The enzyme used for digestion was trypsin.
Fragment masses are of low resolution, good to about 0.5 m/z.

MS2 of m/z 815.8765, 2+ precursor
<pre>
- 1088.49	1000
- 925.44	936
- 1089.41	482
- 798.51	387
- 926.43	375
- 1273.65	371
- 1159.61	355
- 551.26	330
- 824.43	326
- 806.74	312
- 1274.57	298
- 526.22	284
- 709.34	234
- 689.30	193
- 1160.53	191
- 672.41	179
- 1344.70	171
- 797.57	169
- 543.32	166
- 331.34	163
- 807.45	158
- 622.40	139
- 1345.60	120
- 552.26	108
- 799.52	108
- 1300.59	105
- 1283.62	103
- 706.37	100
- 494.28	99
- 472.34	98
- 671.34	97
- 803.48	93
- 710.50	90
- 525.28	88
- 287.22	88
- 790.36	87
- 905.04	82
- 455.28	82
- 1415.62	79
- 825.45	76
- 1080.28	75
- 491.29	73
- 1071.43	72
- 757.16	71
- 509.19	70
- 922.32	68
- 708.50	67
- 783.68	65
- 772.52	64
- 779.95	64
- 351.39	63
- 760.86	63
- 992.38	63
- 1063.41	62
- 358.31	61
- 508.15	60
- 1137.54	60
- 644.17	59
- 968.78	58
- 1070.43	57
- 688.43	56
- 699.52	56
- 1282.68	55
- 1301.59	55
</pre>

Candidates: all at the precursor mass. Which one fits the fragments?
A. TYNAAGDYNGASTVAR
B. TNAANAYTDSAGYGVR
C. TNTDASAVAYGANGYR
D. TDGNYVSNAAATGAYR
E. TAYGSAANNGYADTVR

The answer is B, TNAANAYTDSAGYGVR. Count of matched b and y ions: 0 for A, 24 for B, 3 for C, 7 for D and 4 for E.

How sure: almost certain
Assignments: b3 (287.22), y3 (331.34), b4 (358.31), b5-17 (455.28), b5 (472.34), y4 (494.28), b6-18 (525.28), b6-17 (526.22), b6 (543.32), y5 (551.26), y5 iso1 (552.26), y6 (622.40), b7-18 (688.43), b7-17 (689.30), y14-18^2 (699.52), b7 (706.37), y14^2 (708.50), y7 (709.34), y7 iso1 (710.50), b8-17 (790.36), p-18^2 (806.74), y8 (824.43), y8 iso1 (825.45), b9 (922.32), y9 (925.44), y9 iso1 (926.43), b10-17 (992.38), b11-17 (1063.41), y10 (1088.49), y10 iso1 (1089.41), b12 (1137.54), y11 (1159.61), y11 iso1 (1160.53), y12 (1273.65), y12 iso1 (1274.57), b13-18 (1282.68), b13-17 (1283.62), b13 (1300.59), b13 iso1 (1301.59), y13 (1344.70), y13 iso1 (1345.60), y14 (1415.62)